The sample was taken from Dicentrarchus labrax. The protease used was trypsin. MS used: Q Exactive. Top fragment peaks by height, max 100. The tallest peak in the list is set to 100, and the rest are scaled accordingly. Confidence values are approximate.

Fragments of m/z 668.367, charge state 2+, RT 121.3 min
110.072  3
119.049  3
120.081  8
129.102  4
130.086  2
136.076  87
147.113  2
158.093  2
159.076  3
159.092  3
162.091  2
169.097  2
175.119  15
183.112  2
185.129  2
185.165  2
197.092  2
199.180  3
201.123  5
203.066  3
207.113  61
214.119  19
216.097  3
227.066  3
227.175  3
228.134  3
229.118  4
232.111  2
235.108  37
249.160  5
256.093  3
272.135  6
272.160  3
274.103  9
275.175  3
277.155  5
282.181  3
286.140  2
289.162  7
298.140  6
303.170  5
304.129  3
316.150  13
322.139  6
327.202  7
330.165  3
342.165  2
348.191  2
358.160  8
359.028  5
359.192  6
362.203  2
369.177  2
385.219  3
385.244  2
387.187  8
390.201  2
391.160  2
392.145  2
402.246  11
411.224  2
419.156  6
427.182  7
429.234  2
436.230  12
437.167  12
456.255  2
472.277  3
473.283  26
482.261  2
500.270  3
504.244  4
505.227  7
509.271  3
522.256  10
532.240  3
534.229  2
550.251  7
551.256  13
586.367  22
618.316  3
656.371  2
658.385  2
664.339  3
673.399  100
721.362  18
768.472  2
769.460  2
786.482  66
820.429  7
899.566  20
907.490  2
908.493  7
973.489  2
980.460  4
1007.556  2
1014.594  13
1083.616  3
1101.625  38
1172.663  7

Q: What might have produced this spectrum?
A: YASDLLSLALNR
ID confidence: 0.99

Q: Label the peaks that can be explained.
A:
175.119: y1
289.162: y2
402.246: y3
473.283: y4
586.367: y5
673.399: y6
786.482: y7
899.566: y8
1014.594: y9
1101.625: y10
1172.663: y11
235.108: b2
322.139: b3
437.167: b4
550.251: b5
158.093: y1-17
272.135: y2-17
385.219: y3-17
456.255: y4-17
656.371: y6-17
768.472: y7-18
769.460: y7-17
1083.616: y10-18
304.129: b3-18
419.156: b4-18
532.240: b5-18
207.113: a2
522.256: a5
159.076: internal-AS
183.112: internal-LS-18
185.129: internal-LA
199.180: internal-LL-28
201.123: internal-LS
203.066: internal-SD
227.175: internal-LL
228.134: internal-LN
229.118: internal-DL
256.093: internal-ASD-18
272.160: internal-SLA
274.103: internal-ASD
298.140: internal-SDL-18
316.150: internal-SDL
385.244: internal-LSLA
387.187: internal-ASDL
429.234: internal-SDLL
136.076: immonium Y
Likely co-fragmented peptide: VNLVGIDIFTNK/2 at m/z 666.88, with y1 147.113, b2 214.119, b3 327.202, y3 362.203, y4 509.271, y8 907.490